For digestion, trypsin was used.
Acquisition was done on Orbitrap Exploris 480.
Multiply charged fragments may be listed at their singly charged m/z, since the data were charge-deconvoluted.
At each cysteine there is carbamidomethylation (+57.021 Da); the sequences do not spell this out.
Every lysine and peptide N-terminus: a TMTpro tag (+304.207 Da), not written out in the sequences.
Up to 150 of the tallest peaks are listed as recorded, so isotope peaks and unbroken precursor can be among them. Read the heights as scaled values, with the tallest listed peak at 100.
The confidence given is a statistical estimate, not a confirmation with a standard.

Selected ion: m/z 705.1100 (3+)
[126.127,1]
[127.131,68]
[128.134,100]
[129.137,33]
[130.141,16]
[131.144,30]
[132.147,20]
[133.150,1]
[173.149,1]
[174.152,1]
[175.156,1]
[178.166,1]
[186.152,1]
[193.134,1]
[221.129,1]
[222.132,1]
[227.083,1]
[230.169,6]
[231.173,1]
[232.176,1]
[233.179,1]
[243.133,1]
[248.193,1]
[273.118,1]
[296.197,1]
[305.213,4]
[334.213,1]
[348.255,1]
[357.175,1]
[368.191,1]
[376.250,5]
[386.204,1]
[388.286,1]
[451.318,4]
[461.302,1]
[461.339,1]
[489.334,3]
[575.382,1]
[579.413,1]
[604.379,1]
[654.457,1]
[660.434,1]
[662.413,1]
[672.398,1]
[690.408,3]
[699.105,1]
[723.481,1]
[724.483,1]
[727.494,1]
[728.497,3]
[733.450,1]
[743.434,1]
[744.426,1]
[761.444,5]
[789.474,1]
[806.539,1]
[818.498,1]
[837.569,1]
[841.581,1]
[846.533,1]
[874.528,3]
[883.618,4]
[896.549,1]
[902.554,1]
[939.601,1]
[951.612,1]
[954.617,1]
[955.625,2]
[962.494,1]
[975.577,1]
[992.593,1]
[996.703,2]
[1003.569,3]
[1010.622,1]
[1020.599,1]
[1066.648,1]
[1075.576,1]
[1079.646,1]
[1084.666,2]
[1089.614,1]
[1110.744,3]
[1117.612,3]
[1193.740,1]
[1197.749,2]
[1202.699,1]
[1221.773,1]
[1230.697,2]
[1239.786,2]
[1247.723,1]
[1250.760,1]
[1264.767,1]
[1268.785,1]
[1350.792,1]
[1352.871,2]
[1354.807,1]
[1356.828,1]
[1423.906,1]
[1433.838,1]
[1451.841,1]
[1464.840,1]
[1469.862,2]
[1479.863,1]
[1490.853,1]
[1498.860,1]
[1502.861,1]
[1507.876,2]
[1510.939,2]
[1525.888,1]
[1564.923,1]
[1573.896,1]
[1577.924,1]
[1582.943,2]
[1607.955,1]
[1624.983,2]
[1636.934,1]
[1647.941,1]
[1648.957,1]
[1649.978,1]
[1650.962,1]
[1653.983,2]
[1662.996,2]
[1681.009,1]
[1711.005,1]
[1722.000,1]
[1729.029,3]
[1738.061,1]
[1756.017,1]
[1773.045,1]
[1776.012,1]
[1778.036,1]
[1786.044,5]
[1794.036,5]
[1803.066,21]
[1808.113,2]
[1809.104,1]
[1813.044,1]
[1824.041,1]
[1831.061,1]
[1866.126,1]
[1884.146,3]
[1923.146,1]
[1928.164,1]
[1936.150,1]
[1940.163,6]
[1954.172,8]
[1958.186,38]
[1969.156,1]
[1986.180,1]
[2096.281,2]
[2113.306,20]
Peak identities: y1 = 451.318; y2 = 883.618; y3 = 996.703; y4 = 1110.744; y5 = 1239.786; y6 = 1352.871; y7 = 1423.906; y8 = 1510.939; y9 = 1624.983; y10 = 1738.061; b1 = 376.250; b2 = 489.334; b4 = 690.408; b5 = 761.444; b6 = 874.528; b7 = 1003.569; b8 = 1117.612; b9 = 1230.697; b10 = 1662.996; y5-H2O = 1221.773; y9-NH3 = 1607.955; b4-H2O = 672.398; b5-H2O = 743.434; a1 = 348.255; a2 = 461.339; a3 = 575.382; a4 = 662.413; a5 = 733.450; a6 = 846.533; a7 = 975.577; a8 = 1089.614; a9 = 1202.699; p-H2O+++ = 699.105; p = 2113.306; NSA internal = 273.118; LEN internal = 357.175; LNSA internal = 386.204; NIK internal = 660.434; ENIK internal = 789.474; whole tag = 305.213; reporter ion = 126.127; reporter ion = 127.131; reporter ion = 128.134; reporter ion = 129.137; reporter ion = 130.141; reporter ion = 131.144; reporter ion = 132.147; reporter ion = 133.150
Likeliest peptide: ALNSALENIKK (prob. 0.99)
Modifications: only the fixed ones
Elemental formula: C76[13C]21H168N18[15N]6O26
Intensity explained: 70%
Backbone bonds with an ion: 10 of 10
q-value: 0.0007
Residues the ladder does not order: none